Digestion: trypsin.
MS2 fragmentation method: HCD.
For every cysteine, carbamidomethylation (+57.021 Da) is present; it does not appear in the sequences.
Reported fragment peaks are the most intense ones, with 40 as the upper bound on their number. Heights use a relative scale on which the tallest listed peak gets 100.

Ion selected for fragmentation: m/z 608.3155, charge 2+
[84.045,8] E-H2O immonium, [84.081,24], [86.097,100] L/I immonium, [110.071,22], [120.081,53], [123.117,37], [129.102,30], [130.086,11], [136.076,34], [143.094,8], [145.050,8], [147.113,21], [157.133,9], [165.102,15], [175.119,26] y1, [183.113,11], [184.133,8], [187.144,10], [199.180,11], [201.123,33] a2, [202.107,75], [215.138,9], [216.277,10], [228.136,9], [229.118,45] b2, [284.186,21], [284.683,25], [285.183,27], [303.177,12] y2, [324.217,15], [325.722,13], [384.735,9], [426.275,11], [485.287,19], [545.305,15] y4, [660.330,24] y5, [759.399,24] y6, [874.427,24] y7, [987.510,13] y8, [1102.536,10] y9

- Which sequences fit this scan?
  * IDLDVDIEQR | 99%

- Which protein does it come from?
  Desmoglein-2 (Dsg2, O55111), residues 849 to 858; the same sequence is also encoded elsewhere (other genes: 1).

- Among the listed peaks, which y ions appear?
  y1, y2, y4, y5, y6, y7, y8 and y9.